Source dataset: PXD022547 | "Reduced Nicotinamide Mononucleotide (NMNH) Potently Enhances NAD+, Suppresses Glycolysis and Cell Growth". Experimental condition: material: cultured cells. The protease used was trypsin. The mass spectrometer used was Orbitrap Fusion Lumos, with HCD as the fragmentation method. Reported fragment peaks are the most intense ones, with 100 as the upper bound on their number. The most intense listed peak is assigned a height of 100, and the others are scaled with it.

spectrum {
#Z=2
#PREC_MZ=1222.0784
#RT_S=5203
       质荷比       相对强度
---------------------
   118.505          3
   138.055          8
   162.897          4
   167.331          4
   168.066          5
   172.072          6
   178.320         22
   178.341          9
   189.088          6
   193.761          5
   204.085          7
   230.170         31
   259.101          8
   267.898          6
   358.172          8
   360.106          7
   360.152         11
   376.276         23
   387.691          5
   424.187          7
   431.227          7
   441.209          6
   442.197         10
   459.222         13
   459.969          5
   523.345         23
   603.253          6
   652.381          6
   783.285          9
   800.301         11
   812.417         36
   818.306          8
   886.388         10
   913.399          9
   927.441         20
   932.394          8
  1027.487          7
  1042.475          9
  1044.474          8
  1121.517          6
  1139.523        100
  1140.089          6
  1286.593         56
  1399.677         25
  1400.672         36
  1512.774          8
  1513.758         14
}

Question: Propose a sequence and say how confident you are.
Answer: TSGNVEDDLIIFPDDC[+57.0215]EFK[+229.1629]
Assignment confidence: confident

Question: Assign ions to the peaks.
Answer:
172.072 GN internal
189.088 b2
230.170 whole tag
259.101 SGN internal
358.172 SGNV internal
360.106 EDD internal
360.152 b4
376.276 y1
431.227 a5
441.209 b5-H2O
442.197 b5-NH3
459.222 b5
523.345 y2
652.381 y3
800.301 b8-H2O
812.417 y4
818.306 b8
913.399 b9-H2O
927.441 y5
1042.475 y6
1044.474 b10
1121.517 y7-H2O
1139.523 y7
1286.593 y8
1399.677 y9
1400.672 y9 isotope
1512.774 y10

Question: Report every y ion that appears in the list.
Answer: y1, y2, y3, y4, y5, y6, y7, y8, y9 and y10.

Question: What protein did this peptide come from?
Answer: Proteasomal ubiquitin receptor ADRM1 (ADRM1, Q16186), residues 65 to 83.